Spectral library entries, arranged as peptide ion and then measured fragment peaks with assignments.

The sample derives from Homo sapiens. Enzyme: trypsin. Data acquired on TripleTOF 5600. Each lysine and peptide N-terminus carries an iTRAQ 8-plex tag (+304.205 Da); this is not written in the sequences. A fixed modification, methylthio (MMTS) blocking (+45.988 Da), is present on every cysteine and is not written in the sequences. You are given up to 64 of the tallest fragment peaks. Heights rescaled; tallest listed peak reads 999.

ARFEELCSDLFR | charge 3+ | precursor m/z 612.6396
107.026 210, 109.024 238, 131.070 223, 147.020 226, 149.037 999, 151.034 839
158.091 169 y1-NH3, 167.047 410, 169.045 379, 175.119 442 y1, 187.010 512, 201.182 133
205.063 140, 207.061 126, 223.072 178, 225.074 196, 241.038 99, 243.038 392
261.048 189, 267.005 126, 305.160 84 y2-NH3, 305.211 112, 317.070 77, 323.222 68
335.084 63, 355.063 118, 356.075 98, 376.256 56 b1, 418.295 42, 435.274 429 y3
440.285 56, 451.319 70, 515.318 67 b2-NH3, 533.295 45, 539.107 70, 634.379 35
637.340 106 y5, 662.394 42 b3-NH3, 757.882 42 b10++, 786.343 90 y6, 792.438 35, 845.908 58
846.386 132, 899.435 77 y7, 900.395 35, 920.505 21 b5-NH3, 937.515 21 b5, 948.514 21
1028.431 38, 1028.506 35, 1183.561 28, 1255.530 64, 1257.510 21, 1259.501 35
1259.555 46, 1305.601 35, 1401.660 182 b9, 1402.615 21, 1514.693 21, 1671.800 44
1689.796 113, 1692.843 15, 1693.814 75, 1835.905 530
Estimated confidence: 99%

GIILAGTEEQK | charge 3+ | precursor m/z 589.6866
129.065 45, 139.089 70, 141.067 45, 141.099 168, 143.102 187, 145.105 260
147.111 155, 161.112 45, 163.110 45, 187.073 122, 201.184 523, 203.184 184
205.193 102, 213.087 45, 215.125 38, 219.196 408, 221.195 125, 223.201 63
231.100 45, 240.105 38, 241.082 58, 270.112 38, 297.171 45, 304.231 58
305.214 231 whole tag, 361.231 45, 362.234 126 b1, 369.266 45, 376.250 65, 390.303 84
392.236 48, 418.294 625, 447.322 90 a2, 450.306 51, 451.318 633 y1, 459.298 39
475.318 463 b2, 489.371 66, 517.363 439, 560.424 38, 561.360 102, 562.354 96 y2-NH3
566.345 167, 579.383 104 y2, 587.396 45, 615.349 38, 654.372 38, 661.452 568
665.379 45, 665.447 48, 690.395 52, 701.488 358 b4, 708.421 115 y3, 760.519 216
772.527 115 b5, 786.406 90, 829.552 84 b6, 837.453 48 y4, 873.604 206, 874.646 53
883.452 70, 959.618 64, 1177.658 96, 1177.810 999
Estimated confidence: 99%

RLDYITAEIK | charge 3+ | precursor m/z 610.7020
110.071 639, 136.074 285 Y immonium, 139.085 233, 141.094 323, 143.101 371, 145.099 272
147.108 371, 149.114 116, 153.106 116, 157.096 193, 158.089 116, 159.096 262
161.108 129, 162.099 142, 167.081 169, 169.134 195, 175.119 168, 183.116 103
185.092 117, 197.128 267, 201.183 793, 203.181 492, 205.190 376, 212.101 159
215.137 103, 219.191 398, 221.197 275, 223.198 193, 305.209 288 whole tag, 323.226 158
376.248 245, 418.298 213, 426.744 159 b4++, 433.284 103, 440.277 172, 442.267 120
450.316 103, 451.314 999 y1, 452.279 473, 452.325 108, 461.307 121 b1, 483.294 143 b5++
525.237 232, 564.394 287 y2, 565.364 303, 580.356 150, 588.367 116, 633.380 116
633.867 335, 634.384 468, 652.395 300, 681.329 446, 689.416 261, 689.422 438 b3
693.446 124 y3, 702.702 143, 764.470 168 y4, 794.401 133, 835.455 129 b4-NH3, 848.526 324
852.505 142 b4, 866.520 103, 947.582 129, 1830.083 490 precursor
Estimated confidence: 99%